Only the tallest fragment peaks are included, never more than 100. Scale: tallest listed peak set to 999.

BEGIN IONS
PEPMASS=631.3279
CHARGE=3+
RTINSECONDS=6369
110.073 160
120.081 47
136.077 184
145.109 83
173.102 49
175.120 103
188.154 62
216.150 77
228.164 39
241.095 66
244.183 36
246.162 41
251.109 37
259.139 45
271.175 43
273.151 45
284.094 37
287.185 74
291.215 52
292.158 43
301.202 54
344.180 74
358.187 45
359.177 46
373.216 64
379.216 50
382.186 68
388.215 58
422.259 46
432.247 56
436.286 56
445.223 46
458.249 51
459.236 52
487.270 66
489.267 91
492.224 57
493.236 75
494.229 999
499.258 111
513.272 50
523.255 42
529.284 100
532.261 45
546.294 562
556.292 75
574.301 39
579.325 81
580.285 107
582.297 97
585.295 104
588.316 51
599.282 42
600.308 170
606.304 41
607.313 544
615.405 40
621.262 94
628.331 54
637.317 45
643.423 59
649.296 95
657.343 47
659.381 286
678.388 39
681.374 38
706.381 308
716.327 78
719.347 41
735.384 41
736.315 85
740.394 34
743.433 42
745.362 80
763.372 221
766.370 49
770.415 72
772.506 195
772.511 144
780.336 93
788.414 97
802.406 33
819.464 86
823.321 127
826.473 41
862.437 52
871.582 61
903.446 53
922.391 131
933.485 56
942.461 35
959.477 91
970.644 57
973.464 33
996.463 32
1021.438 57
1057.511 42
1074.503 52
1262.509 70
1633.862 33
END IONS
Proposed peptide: (itraq4)-AYDLVLNGNEIGGGSIR
Estimated probability: 0.99
Mods: an iTRAQ 4-plex tag on the N-terminus; Chemical formula: C79[13C]3H134N23[15N]O27; Mass error: -16.0 ppm; Matched intensity: 43%; Backbone bonds with an ion: 12 of 16; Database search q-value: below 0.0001; Protein match: Aspartate--tRNA(Asp/Asn) ligase (aspS, B5EJL3); Residues: 475-491; Organism: Acidithiobacillus ferrooxidans; Neutral mass: 1890.962 Da; Order not fixed by the main ion series: Y2-D3, G8-N9, G14-I16
Marked peaks: 136.077 is imm(Y); 145.109 is whole tag; 175.120 is y1; 188.154 is a1; 216.150 is b1; 271.175 is y2-NH3; 432.247 is y4; 489.267 is y5; 494.229 is b3; 546.294 is y6; 585.295 is y12-NH3^2+; 607.313 is b4; 659.381 is y7; 678.388 is a5; 706.381 is b5; 770.415 is y8-H2O; 788.414 is y8; 819.464 is b6; 942.461 is y10-NH3; 959.477 is y10

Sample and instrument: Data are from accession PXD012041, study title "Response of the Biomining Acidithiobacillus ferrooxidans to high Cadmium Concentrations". Taxon: Acidithiobacillus ferrooxidans ATCC 53993. The sample: strain: ATCC 53993; material: cells; itraq mix: control (114), adapted to 100 mM CdSO4 (115), 60 min shock in 75 mM CdSO4 (116). The protease used was trypsin. Measured on TripleTOF 5600.